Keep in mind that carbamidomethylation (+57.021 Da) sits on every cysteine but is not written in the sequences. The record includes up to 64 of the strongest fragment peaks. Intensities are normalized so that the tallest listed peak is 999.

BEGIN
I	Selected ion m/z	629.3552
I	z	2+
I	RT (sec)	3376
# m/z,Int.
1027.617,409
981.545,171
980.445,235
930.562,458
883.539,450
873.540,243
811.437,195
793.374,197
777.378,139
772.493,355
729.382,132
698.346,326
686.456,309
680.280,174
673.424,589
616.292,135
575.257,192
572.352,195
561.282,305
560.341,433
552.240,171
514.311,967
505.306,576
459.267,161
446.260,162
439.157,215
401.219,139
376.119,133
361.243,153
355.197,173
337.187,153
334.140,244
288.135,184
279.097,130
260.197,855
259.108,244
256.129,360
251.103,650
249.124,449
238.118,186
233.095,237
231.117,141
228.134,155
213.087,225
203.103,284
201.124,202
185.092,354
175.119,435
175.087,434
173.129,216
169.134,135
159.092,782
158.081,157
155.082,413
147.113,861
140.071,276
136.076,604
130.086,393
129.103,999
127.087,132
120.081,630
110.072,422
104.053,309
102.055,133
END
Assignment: ETPGTVLAQTLK
Reliability: 0.99
PTMs: none | Precursor mass error: -1.4 ppm | Explained intensity: 41% | Bonds covered: 9 of 11 | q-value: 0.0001 | Protein's organism: Myxococcus xanthus | Residues the ladder does not order: E1-T2, A8-Q9
Peak annotations:
a(1)+ 102.055
y(1)-H2O+ 129.103
y(1)-NH3+ 130.086
y(1)+ 147.113
a(2)+ 203.103
b(2)-H2O+ 213.087
internal-TPG-H2O 238.118
internal-TPG 256.129
y(2)+ 260.197
internal-PGTV 355.197
y(3)+ 361.243
y(10)-H2O++ 505.306
y(10)++ 514.311
y(5)+ 560.341
y(6)+ 673.424
y(7)+ 772.493
y(8)+ 873.540
y(9)+ 930.562
y(10)+ 1027.617
Likely co-fragmented peptide: MEDPTLLANVR (2+), giving y(1)+ 175.119, b(3)+ 376.119, y(4)+ 459.267, y(5)+ 572.352, y(8)+ 883.539

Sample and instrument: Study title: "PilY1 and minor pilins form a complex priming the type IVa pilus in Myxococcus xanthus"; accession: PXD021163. Source organism: Myxococcus xanthus DK 1622. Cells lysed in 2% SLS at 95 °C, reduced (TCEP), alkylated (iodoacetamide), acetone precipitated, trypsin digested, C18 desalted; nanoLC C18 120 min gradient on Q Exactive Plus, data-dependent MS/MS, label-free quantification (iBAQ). Experimental condition: strain: DK1622 derivative. Protease used: trypsin.